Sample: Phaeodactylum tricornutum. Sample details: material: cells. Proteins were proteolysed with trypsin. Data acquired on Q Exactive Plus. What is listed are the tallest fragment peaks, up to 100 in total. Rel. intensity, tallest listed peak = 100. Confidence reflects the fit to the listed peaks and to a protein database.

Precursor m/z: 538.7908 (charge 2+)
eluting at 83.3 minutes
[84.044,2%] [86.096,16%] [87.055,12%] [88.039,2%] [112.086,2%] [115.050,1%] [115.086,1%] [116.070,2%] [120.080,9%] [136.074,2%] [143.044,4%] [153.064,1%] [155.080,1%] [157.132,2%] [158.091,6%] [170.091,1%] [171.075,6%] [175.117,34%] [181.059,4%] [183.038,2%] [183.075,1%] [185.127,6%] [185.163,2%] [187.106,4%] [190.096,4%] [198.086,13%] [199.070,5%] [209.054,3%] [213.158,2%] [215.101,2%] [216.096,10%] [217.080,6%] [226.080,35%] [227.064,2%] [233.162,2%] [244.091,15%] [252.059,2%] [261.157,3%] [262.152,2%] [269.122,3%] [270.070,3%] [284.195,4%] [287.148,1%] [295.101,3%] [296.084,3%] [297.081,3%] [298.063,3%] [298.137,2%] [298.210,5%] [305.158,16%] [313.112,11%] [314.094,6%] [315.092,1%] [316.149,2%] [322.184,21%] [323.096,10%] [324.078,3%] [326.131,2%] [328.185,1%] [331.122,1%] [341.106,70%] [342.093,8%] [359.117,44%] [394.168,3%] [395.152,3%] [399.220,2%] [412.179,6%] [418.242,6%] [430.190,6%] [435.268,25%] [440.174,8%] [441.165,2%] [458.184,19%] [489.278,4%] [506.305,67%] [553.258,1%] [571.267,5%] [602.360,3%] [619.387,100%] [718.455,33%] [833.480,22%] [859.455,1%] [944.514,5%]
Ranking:
1. (+27.99)-NTDVLALFR: probable
Theoretical neutral mass: 1075.5662 Da | Precursor mass error: +0.8 ppm | Intensity explained: 84% | Bond coverage: 8 of 8 | Protein: Ribulose bisphosphate carboxylase large chain (rbcL, Q9TK52) | Location: 37-45 | Organism: Phaeodactylum tricornutum | Neutral mass: 1075.567 Da
Fragment matches:
y1 +R: 175.117
y2 +F: 322.184
y3 +L: 435.268
y4 +A: 506.305
y5 +L: 619.387
y6 +V: 718.455
y7 +D: 833.480
b1 +(+27.99)-N: 143.044
b2 +T: 244.091
b3 +D: 359.117
b4 +V: 458.184
b5 +L: 571.267
y1-NH3: 158.091
y2-NH3: 305.158
y3-NH3: 418.242
y4-NH3: 489.278
y5-NH3: 602.360
b2-H2O: 226.080
b2-NH3: 227.064
b3-H2O: 341.106
b3-NH3: 342.093
b4-H2O: 440.174
b5-H2O: 553.258
a1: 115.050
a2: 216.096
a3: 331.122
a4: 430.190
internal-LA-CO: 157.132
internal-LA: 185.127
internal-VL-CO: 185.163
internal-DV-CO: 187.106
internal-TD-H2O: 199.070
internal-VL: 213.158
internal-DV: 215.101
internal-TD: 217.080
internal-LF-CO: 233.162
internal-LF: 261.157
internal-VLA: 284.195
internal-TDV-H2O: 298.137
internal-LAL: 298.210
internal-TDV: 316.149
internal-DVL: 328.185
internal-DVLA: 399.220
immonium L/I: 86.096
immonium N: 87.055
immonium D: 88.039
immonium R-NH3: 112.086
immonium F: 120.080